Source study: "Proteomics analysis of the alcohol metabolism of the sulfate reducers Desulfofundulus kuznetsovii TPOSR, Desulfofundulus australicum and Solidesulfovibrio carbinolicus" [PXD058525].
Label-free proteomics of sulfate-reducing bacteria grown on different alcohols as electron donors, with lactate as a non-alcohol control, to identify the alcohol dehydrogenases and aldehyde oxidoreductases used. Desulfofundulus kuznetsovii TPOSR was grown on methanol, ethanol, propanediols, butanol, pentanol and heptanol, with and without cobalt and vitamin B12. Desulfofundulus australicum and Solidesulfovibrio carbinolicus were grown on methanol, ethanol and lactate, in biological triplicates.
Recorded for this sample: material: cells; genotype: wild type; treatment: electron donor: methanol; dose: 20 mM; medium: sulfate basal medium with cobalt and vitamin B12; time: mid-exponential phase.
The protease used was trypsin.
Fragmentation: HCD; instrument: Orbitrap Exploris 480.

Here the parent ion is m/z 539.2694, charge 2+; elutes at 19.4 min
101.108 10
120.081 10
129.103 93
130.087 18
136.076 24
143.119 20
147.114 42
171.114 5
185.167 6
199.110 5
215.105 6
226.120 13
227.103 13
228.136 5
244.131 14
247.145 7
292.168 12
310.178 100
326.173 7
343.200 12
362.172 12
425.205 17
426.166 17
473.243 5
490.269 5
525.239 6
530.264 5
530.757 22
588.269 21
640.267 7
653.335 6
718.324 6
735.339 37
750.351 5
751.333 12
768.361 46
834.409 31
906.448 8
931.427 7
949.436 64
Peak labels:
mz,ion
147.11,y1
310.18,y2
425.21,y3
588.27,y4
735.34,y5
834.41,y6
949.44,y7
244.13,b2
343.20,b3
490.27,b4
653.34,b5
768.36,b6
931.43,b7
129.10,y1-H2O
130.09,y1-NH3
292.17,y2-H2O
226.12,b2-H2O
227.10,b2-NH3
326.17,b3-NH3
473.24,b4-NH3
750.35,b6-H2O
751.33,b6-NH3
101.11,a1
530.26,p-H2O²⁺
530.76,p-NH3²⁺
215.11,int(DV)
247.15,int(VF)
362.17,int(DVF)
426.17,int(FYD)
525.24,int(DVFY)
120.08,immonium F
136.08,immonium Y
First choice: KDVFYDYK (confidence 99%)
Chemical formula: C52H72N10O15
Error: +5.9 ppm
Cleavages seen: 7 of 7
Source protein: Thiosulfate reductase (C3Y92_16355, A0A4P6HN92)
Location: 153-160
Residues the ladder does not order: none